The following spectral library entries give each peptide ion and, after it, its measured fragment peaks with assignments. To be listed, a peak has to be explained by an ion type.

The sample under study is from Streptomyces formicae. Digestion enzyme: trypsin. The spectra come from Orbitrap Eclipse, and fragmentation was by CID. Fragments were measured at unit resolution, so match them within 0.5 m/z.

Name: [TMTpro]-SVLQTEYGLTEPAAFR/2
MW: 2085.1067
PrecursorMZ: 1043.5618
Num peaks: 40
392.28 283 b1+
463.34 76 a2+
473.27 116 b2-H2O+
491.27 285 b2+
561.30 999 y5+
604.41 397 b3+
690.38 179 y6+
732.47 502 b4+
791.44 389 y7+
833.50 199 b5+
904.44 131 y8+
944.48 136 b6-H2O+ or y9-NH3+
961.47 652 y9+
962.51 654 b6+
963.56 115 b6+ 13C
1034.49 156 p-H2O++
1124.53 861 y10+
1182.58 209 b8+
1253.59 429 y11+
1254.53 86 y11+ 13C
1295.70 443 b9+
1296.65 88 b9+ 13C
1354.62 794 y12+
1355.62 223 y12+ 13C
1378.63 87 b10-H2O+
1396.72 281 b10+
1397.67 115 b10+ 13C
1464.65 158 y13-H2O+
1465.59 200 y13-NH3+
1482.69 620 y13+
1483.71 158 y13+ 13C
1507.77 451 b11-H2O+
1525.76 732 b11+
1526.78 227 b11+ 13C
1595.76 769 y14+
1596.70 272 y14+ 13C
1694.81 364 y15+
1695.78 99 y15+ 13C
1764.84 71 b14+
1911.93 190 b15+
P(correct): 99%

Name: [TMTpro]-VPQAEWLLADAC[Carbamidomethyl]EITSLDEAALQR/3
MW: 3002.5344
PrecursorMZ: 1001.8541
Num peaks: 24
404.31 352 b1+
416.23 454 y3+
417.31 117 y3+ 13C
487.28 269 y4+
488.31 109 y4+ 13C
558.27 183 y5+
687.36 182 y6+
802.41 375 y7+
915.46 187 y8+
916.49 83 y8+ 13C
951.48 263 b14++
984.51 310 y9-H2O+
1015.62 86 b6+
1092.57 106 b17-H2O++
1103.55 118 y10+
1128.66 125 b7+
1241.69 167 b8+
1259.62 164 b20++
1295.11 300 b21++
1295.67 999 b9-NH3+
1312.77 184 b9+
1427.74 79 b10+
1498.79 162 b11+
1499.75 179 b11+ 13C
P(correct): 99%

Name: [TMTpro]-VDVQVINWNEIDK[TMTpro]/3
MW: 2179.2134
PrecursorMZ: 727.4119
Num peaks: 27
451.33 389 y1+
452.35 115 y1+ 13C
479.88 101 b6++
536.85 68 b7++
548.40 101 y2-H2O+
554.74 103 y6++
566.32 980 y2+
567.32 439 y2+ 13C
612.27 100 y7++
629.85 437 b8++
679.40 645 y3+
680.40 285 y3+ 13C
686.80 57 b9++
746.42 104 b4+
751.89 999 b10++
791.40 58 y4-NH3+
807.91 221 b11++
808.43 489 y4+
845.49 182 b5+
905.39 74 y5-NH3+
922.52 203 y5+
923.49 94 y5+ 13C
958.58 415 b6+
959.58 259 b6+ 13C
1072.55 223 b7+
1073.53 166 b7+ 13C
1258.68 79 b8+
P(correct): 99%

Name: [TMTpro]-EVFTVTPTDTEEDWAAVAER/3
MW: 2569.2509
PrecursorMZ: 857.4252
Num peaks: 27
304.12 69 y2+
375.17 461 y3+
474.24 210 y4+
491.32 251 b6++
533.41 59 b2+
545.31 255 y5+
616.20 97 y6+
698.34 90 b10++
781.42 100 b4+
786.37 183 y14-H2O++
795.34 521 y14++
845.82 125 y15++
880.44 479 b5+
963.46 75 b6-H2O+
977.92 148 b14++
981.51 640 b6+
982.48 108 b6+ 13C
1004.45 101 b15-H2O++
1013.45 296 b15++
1046.44 180 y9+
1048.96 884 b16++
1098.48 999 b17++
1134.04 263 b18++
1175.51 77 y10+
1198.55 66 b19++
1571.68 58 y14-H2O+
1589.70 142 y14+
P(correct): 99%